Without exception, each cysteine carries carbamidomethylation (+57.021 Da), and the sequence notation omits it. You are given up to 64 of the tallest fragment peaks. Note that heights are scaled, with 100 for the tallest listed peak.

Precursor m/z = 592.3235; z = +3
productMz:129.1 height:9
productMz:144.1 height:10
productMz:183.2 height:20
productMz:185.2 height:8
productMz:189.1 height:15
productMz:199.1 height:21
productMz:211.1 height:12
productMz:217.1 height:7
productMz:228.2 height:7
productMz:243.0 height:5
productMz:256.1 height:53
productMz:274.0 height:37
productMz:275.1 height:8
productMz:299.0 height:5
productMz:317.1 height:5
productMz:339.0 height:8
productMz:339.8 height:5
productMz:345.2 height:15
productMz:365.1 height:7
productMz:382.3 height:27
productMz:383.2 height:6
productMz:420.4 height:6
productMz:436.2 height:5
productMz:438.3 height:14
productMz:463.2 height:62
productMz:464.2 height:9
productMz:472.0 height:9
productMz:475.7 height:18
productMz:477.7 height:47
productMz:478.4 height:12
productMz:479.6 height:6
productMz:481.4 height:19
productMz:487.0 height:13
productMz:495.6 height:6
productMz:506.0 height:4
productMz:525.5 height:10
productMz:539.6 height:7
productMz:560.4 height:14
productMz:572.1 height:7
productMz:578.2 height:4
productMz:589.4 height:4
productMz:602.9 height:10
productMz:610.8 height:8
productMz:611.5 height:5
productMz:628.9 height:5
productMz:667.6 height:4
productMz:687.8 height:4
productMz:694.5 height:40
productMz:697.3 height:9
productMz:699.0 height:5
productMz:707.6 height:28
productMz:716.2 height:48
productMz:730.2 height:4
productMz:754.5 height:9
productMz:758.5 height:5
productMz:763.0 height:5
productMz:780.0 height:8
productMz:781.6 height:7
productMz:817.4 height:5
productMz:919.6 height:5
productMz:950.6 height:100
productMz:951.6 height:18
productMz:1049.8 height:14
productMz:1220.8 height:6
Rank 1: DTGAPIK(+43.01)VPVGHNTLGR (90%)
Calculated monoisotopic mass: 1773.9486 Da; Backbone bonds with an ion: 9 of 16; Organism: Methylorubrum extorquens; Observed mass: 1773.949 Da
Interpreted peaks: 950.6 = y9+ | 256.1 = b3-H2O+ | 716.2 = y13++ or b14++ | 477.7 = y13+++ or b14+++ | 274.0 = b3+ | 199.1 = b2-H2O+ | 951.6 = y9+ isotope | 475.7 = y9++ | 345.2 = y3+ or b4+ | 189.1 = a2+ | 1049.8 = y10+ | 560.4 = y5+ | 525.5 = y10++ | 697.3 = y6+ | 754.5 = y7+ | 610.8 = y11++ | 780.0 = y15++ | 217.1 = b2+ | 1220.8 = y11+ | 667.6 = y12++

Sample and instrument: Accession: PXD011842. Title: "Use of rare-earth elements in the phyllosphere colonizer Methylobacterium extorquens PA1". Organism of origin: Methylorubrum extorquens PA1. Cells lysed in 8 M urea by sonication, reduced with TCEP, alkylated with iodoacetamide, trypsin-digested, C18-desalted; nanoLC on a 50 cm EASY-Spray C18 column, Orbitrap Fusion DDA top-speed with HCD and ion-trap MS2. The enzyme used for digestion was trypsin. MS instrument: Orbitrap Fusion | fragmentation: HCD. Fragment m/z values are accurate only to about 0.5.